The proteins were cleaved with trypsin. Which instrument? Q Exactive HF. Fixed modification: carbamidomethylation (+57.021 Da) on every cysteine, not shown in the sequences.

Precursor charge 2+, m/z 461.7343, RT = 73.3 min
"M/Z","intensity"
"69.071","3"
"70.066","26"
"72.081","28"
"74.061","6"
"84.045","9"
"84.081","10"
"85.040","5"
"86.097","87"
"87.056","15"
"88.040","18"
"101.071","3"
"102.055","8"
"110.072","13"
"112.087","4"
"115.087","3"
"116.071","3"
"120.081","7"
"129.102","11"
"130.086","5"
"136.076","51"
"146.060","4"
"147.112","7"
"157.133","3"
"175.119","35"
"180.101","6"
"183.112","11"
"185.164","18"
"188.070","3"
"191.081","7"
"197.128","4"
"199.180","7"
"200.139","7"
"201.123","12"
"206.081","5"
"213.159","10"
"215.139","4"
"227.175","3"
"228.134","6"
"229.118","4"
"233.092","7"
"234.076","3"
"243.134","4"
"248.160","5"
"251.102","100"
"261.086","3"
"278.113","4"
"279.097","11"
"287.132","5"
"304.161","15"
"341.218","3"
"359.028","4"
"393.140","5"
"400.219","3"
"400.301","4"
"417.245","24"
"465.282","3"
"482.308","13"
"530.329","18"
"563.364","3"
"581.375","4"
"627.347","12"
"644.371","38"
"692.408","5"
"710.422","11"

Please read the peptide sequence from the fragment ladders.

The precursor at m/z 461.7343 with charge 2+ has a neutral mass of 921.454 Da.

y series read C-terminus first; origin at water plus a proton (19.018):
y1 175.119: +156.101 = R
y2 304.161: +129.042 = E
y3 417.245: +113.084 = L/I
y4 530.329: +113.084 = L/I
y5 644.371: +114.042 = N
Beyond the last y ion, up to the whole peptide (MH+): 278.09 = tentatively D + Y, or F + M, or M + M(+15.99), order unknown

b ladder as read from the N-terminus, with a proton (1.007) as the base:
b2 279.097: +278.090 = tentatively D + Y, or F + M, or M + M(+15.99), order unknown
b3 393.140: +114.043 = N

Sequence with mass gaps: <gap 278.090>NLLER. Any L could be I.

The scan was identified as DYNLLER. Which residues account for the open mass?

278.090 = DY (calculated 278.090)
Its calculated mass is 921.456 Da, and the precursor gives 921.454.

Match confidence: confident
Matched peaks: 175.119 [y1], 304.161 [y2], 417.245 [y3], 530.329 [y4], 644.371 [y5], 279.097 [b2], 393.140 [b3], 287.132 [y2-NH3], 400.219 [y3-NH3], 627.347 [y5-NH3], 261.086 [b2-H2O], 88.040 [a1], 251.102 [a2], 199.180 [internal-LL-CO], 200.139 [internal-NL-CO], 215.139 [internal-LE-CO], 227.175 [internal-LL], 228.134 [internal-NL], 243.134 [internal-LE], 278.113 [internal-YN], 341.218 [internal-NLL], 84.045 [immonium E-H2O], 86.097 [immonium L/I], 87.056 [immonium N], 102.055 [immonium E], 112.087 [immonium R-NH3], 136.076 [immonium Y]